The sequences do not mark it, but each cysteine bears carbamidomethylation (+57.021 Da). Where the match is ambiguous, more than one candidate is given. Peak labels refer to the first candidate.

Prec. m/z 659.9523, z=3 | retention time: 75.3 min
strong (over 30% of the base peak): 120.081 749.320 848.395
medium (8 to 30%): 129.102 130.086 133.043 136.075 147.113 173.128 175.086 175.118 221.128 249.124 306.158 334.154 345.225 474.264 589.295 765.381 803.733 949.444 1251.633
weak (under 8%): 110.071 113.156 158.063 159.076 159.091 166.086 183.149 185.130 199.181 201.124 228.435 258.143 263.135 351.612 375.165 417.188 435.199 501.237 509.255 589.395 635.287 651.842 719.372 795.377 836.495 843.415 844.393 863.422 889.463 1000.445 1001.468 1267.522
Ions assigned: 175.118 y1; 345.225 y3; 474.264 y4; 589.295 y5; 749.320 y6; 375.165 y6 2+; 848.395 y7; 949.444 y8; 1267.522 y11; 334.154 b2; 435.199 b3; 417.188 b3-H2O; 306.158 a2; 159.076 internal TG; 173.128 internal TV-CO; 201.124 internal TV; 221.128 internal TF-CO; 249.124 internal TF; 120.081 imm F; 133.043 imm C(cam); 159.091 imm W
Matches:
* FWTFETGCTVCDEGLR (confidence 0.99)
PTMs: only the fixed ones
Share of listed intensity explained: 62%
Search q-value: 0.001
Organism: Rattus norvegicus
Order taken from the database: F1-W2, F4-E5, T6-C8, G14-L15

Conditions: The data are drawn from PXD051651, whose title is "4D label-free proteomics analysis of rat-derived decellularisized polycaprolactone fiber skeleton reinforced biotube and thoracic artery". In terms of species, the sample is from Rattus norvegicus. Protease: trypsin. Fragment spectra were generated by HCD and measured on Orbitrap Fusion.